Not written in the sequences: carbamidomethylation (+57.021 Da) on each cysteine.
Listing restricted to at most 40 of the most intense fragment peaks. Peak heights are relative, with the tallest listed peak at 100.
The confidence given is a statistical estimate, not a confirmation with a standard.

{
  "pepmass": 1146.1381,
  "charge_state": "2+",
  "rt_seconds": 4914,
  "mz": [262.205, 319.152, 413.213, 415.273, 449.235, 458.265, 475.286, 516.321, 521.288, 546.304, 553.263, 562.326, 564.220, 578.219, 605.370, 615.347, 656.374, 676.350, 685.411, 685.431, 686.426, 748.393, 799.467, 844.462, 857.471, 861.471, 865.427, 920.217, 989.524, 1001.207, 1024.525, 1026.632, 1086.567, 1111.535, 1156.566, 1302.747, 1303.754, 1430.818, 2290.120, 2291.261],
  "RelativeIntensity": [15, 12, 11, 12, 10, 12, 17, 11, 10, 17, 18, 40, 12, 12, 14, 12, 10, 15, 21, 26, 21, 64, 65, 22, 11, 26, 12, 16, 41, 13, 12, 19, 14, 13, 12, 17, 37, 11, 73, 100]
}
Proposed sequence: TSIFIADIQGGYLINPITNLK, probability 0.90
Modified residues: none
Molecular formula: C106H171N25O31
Calculated monoisotopic mass: 2290.2573 Da
Bonds covered: 8 of 20
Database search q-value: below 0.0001
Observed mass: 2290.262 Da
Matched peaks: 2291.26 is prec, 799.47 is y7, 748.39 is b7, 989.52 is b9, 562.33 is b5, 861.47 is b8, 685.43 is y6, 1302.75 is y12, 475.29 is y4, 1086.57 is b11-NH3, 458.27 is y4-NH3, 615.35 is b6-H2O, 1430.82 is y13, 449.24 is b4

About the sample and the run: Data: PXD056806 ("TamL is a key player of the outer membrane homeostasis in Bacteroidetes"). Organism(s): Flavobacterium johnsoniae. The sample: medium: CYE medium. Cleaved with trypsin. Which instrument? timsTOF Pro.